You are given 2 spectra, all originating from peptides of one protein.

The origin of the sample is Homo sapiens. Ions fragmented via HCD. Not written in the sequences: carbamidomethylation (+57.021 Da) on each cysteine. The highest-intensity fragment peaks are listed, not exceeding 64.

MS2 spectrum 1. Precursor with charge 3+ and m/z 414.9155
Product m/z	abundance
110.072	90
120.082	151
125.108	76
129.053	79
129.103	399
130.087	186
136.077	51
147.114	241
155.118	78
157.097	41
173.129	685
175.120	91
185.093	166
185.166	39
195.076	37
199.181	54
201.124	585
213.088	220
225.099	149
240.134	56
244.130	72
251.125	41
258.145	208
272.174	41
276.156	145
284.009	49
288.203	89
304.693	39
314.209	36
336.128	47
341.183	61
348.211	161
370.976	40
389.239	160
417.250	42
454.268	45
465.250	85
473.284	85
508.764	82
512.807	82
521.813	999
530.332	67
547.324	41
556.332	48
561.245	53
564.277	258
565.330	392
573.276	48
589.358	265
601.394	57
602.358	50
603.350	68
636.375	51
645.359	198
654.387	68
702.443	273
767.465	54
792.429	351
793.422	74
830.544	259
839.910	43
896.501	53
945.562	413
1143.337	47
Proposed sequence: LSPDKLSLLEK (0.99)
Fragment ions: 147.11 -> y1 | 276.16 -> y2 | 389.24 -> y3 | 589.36 -> y5 | 702.44 -> y6 | 830.54 -> y7 | 945.56 -> y8 | 473.28 -> y8 2+ | 521.81 -> y9 2+ | 348.21 -> y9 3+ | 565.33 -> y10 2+ | 201.12 -> b2 | 654.39 -> b6 | 129.10 -> y1-H2O | 130.09 -> y1-NH3 | 258.15 -> y2-H2O | 512.81 -> y9-H2O 2+ | 556.33 -> y10-H2O 2+ | 636.38 -> b6-H2O | 173.13 -> a2 | 157.10 -> int(SP-CO) | 185.09 -> int(SP) | 213.09 -> int(PD) | 244.13 -> int(DK) | 314.21 -> int(LSL) | 341.18 -> int(PDK) | 454.27 -> int(PDKL)

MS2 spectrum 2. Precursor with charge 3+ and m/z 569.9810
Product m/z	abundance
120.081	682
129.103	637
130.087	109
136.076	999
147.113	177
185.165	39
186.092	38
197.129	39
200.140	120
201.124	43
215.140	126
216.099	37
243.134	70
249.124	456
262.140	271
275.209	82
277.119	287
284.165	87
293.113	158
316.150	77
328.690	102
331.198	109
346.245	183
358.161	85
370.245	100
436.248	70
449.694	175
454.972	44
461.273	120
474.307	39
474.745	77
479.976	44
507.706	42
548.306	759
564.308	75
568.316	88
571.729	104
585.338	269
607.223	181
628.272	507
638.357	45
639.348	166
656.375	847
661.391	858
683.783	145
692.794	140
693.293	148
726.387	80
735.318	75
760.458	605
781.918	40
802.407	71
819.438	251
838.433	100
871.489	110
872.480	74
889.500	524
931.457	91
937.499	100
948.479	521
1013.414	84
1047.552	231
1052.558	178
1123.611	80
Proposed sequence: KQISQAYEVLSDAKK (0.99)
Fragment ions: 147.11 -> y1 | 275.21 -> y2 | 346.25 -> y3 | 461.27 -> y4 | 548.31 -> y5 | 661.39 -> y6 | 331.20 -> y6 2+ | 760.46 -> y7 | 889.50 -> y8 | 1052.56 -> y9 | 1123.61 -> y10 | 726.39 -> y13 2+ | 370.25 -> b3 | 585.34 -> b5 | 656.38 -> b6 | 328.69 -> b6 2+ | 819.44 -> b7 | 948.48 -> b8 | 474.75 -> b8 2+ | 1047.55 -> b9 | 129.10 -> y1-H2O | 130.09 -> y1-NH3 | 871.49 -> y8-H2O | 872.48 -> y8-NH3 | 436.25 -> y8-H2O 2+ | 568.32 -> b5-NH3 | 284.17 -> b5-H2O 2+ | 638.36 -> b6-H2O | 639.35 -> b6-NH3 | 802.41 -> b7-NH3 | 931.46 -> b8-NH3 | 564.31 -> p-NH3 3+ | 200.14 -> int(AK) | 201.12 -> int(IS) | 216.10 -> int(SQ) | 293.11 -> int(YE) | 316.15 -> int(LSD) | 136.08 -> imm. Y

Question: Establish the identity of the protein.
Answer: DnaJ homolog subfamily A member 1 (DNAJA1, P31689).

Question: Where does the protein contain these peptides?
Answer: KQISQAYEVLSDAKK (46-60), LSPDKLSLLEK (334-344).

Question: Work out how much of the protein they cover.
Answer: 26 out of 397 residues (7%).